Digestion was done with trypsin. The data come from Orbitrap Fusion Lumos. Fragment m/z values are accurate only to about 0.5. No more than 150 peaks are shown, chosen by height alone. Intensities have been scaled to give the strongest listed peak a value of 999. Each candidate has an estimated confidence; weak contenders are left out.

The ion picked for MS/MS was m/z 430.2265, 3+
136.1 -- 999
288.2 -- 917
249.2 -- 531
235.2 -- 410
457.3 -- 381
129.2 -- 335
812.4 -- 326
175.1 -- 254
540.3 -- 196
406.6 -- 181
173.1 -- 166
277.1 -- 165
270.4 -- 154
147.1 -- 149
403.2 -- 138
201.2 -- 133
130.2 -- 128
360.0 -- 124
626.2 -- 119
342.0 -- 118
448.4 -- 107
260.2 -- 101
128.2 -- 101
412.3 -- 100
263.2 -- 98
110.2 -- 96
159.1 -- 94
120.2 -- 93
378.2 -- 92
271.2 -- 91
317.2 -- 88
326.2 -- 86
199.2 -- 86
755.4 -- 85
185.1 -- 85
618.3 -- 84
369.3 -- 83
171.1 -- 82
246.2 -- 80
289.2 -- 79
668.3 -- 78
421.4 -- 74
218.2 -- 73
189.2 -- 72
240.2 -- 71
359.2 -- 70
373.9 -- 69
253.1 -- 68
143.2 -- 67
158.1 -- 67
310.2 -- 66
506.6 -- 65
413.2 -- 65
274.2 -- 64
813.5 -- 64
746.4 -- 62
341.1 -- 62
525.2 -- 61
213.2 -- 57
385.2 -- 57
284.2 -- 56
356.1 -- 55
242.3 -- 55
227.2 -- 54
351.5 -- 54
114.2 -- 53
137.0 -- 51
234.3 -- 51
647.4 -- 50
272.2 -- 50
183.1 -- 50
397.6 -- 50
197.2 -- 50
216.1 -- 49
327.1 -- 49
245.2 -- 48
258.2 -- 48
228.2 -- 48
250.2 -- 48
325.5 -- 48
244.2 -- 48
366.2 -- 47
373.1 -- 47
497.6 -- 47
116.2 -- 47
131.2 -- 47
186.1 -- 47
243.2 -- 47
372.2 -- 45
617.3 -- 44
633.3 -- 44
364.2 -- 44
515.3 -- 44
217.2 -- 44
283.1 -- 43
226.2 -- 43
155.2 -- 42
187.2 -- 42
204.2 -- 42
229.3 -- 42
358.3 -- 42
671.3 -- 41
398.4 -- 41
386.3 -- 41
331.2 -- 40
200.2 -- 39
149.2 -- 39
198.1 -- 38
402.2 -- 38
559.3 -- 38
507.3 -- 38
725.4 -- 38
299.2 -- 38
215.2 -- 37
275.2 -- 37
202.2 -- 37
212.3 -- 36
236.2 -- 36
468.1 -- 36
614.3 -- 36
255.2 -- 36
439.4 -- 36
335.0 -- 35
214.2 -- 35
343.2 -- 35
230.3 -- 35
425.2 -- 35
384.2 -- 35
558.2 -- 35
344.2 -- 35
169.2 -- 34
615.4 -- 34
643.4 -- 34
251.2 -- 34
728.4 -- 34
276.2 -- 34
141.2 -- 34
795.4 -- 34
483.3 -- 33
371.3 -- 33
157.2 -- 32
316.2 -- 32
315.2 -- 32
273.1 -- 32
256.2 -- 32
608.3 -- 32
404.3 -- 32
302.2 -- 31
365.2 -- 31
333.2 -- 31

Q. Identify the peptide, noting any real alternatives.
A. IYVTGSQHDIR, 99%

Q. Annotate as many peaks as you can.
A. [(110.2, "immonium H"), (136.1, "immonium Y"), (175.1, "y1"), (249.2, "a2"), (277.1, "b2"), (288.2, "y2"), (369.3, "y6-H2O++"), (378.2, "y6++"), (403.2, "y3"), (404.3, "y3 isotope"), (406.6, "y7++"), (457.3, "y8++"), (540.3, "y4"), (755.4, "y6"), (812.4, "y7"), (813.5, "y7 isotope")]

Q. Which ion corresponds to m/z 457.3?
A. Assignment for m/z 457.3: y8++, i.e. the last 8 residues (TGSQHDIR), charge 2+.

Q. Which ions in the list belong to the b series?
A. b2.